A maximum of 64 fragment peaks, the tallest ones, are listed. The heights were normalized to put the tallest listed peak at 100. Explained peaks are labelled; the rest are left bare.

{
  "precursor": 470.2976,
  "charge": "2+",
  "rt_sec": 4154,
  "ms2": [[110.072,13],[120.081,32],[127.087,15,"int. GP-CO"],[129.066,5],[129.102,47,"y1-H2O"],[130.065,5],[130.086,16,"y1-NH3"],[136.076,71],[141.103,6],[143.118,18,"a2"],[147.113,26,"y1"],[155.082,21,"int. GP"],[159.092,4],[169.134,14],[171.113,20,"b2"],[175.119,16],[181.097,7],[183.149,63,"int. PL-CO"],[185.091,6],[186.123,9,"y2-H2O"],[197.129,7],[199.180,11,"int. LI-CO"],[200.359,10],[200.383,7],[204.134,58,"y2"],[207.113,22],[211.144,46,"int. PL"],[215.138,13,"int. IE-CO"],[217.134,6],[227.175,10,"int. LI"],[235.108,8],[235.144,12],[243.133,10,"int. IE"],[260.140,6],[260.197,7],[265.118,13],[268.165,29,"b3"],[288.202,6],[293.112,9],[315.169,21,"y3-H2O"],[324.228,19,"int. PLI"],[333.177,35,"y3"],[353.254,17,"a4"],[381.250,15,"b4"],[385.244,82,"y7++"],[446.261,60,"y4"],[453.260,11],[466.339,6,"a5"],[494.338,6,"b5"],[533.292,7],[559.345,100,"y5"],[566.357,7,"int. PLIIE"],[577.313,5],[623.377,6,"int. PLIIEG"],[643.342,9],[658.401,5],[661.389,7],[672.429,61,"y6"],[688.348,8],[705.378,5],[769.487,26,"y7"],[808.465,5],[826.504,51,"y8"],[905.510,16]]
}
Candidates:
1. LGPLIIEGK - confident
Precursor mass error: +0.6 ppm
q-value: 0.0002
Observed mass: 938.581 Da
Order not shown by the fragments: none

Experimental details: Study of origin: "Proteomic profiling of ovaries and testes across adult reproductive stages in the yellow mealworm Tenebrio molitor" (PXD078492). Source species: Tenebrio molitor. Sample details: material: ovary; time: 1 days post-eclosion. Proteins were proteolysed with trypsin. Acquisition details: instrument Q Exactive HF, fragmentation HCD.